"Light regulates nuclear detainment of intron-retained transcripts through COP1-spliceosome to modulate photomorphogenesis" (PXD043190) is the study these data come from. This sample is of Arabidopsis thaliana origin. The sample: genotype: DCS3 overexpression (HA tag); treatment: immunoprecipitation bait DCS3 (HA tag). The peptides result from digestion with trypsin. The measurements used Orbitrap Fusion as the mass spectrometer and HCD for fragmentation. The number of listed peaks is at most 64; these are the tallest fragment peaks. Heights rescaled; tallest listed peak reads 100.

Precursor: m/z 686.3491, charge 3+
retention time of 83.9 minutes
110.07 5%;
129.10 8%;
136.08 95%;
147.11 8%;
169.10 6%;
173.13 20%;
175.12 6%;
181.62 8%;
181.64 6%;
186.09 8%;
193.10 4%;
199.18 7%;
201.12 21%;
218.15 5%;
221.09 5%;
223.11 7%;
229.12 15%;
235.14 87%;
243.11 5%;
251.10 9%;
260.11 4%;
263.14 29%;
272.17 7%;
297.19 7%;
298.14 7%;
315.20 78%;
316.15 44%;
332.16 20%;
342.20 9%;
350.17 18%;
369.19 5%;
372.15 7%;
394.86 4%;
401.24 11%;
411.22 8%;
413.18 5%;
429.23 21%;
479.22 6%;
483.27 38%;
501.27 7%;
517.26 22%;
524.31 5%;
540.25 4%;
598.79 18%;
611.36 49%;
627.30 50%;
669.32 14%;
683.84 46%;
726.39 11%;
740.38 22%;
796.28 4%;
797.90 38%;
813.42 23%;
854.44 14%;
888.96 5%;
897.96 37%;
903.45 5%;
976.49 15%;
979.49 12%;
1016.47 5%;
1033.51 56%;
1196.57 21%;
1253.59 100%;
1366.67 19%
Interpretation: VYSIDLIGYGYSDKPNPR
Match confidence: 99%
Explained intensity: 81%
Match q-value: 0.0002
Neutral mass: 2056.025 Da
Order not fixed by the main ion series: P15-N16
Peaks accounted for: immonium Y (136.08), internal SI-CO (173.13), y1 (175.12), internal GY-CO (193.10), internal SI (201.12), internal GY (221.09), internal YS-CO (223.11), internal ID (229.12), a2 (235.14), internal YS (251.10), b2 (263.14), y2 (272.17), internal SID-H2O (298.14), internal SID (316.15), b3-H2O (332.16), internal IDL (342.20), b3 (350.17), y3-NH3 (369.19), internal SIDL (429.23), internal YSID (479.22), y4 (483.27), y9(2+) (517.26), y10(2+) (598.79), y5 (611.36), y11(2+) (627.30), y12(2+) (683.84), y6 (726.39), y13(2+) (740.38), y14(2+) (797.90), y7 (813.42), y15(2+) (854.44), y16(2+) (897.96), y8 (976.49), y17(2+) (979.49), y9-NH3 (1016.47), y9 (1033.51), y10 (1196.57), y11 (1253.59), y12 (1366.67)